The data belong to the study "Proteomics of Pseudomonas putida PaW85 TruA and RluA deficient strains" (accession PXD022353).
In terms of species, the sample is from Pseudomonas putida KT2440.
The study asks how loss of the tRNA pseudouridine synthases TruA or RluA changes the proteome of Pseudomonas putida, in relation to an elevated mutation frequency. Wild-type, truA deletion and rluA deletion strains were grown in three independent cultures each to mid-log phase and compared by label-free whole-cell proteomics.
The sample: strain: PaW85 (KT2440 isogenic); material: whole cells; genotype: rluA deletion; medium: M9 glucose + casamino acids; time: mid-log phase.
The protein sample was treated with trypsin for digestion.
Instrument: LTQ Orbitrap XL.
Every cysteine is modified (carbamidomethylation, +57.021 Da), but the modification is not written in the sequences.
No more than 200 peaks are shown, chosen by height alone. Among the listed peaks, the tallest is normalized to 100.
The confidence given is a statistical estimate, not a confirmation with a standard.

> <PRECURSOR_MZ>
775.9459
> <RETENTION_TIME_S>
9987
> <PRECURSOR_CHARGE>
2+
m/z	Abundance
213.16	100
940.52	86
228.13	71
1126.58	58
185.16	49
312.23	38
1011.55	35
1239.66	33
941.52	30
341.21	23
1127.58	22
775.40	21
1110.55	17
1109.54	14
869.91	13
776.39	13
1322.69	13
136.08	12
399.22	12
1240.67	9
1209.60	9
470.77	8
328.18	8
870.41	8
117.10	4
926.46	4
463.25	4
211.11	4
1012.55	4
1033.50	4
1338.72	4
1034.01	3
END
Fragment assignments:
mz,ion
940.52,y8
470.77,y8++
1011.55,y9 +A
1126.58,y10 +D
1239.66,y11 +I
1338.72,y12 +V
213.16,b2 +VL
312.23,b3 +V
1109.54,y10-NH3
185.16,a2
228.13,internal QV
328.18,internal VID
341.21,internal LQV
399.22,internal VIDA
941.52,y8 isotope
1012.55,y9 isotope
1110.55,y10-NH3 isotope
1127.58,y10 isotope
1240.67,y11 isotope
Interpretation: VLVIDAPQELQVAR
Est. probability: 85%
Other possibilities: VLVIDAPQDLQIAR 5%
Another sequence also explains some of the peaks.
Mods: none
Precursor error: -3.6 ppm
Backbone bonds with an ion: 5 of 13
Measured neutral mass: 1549.877 Da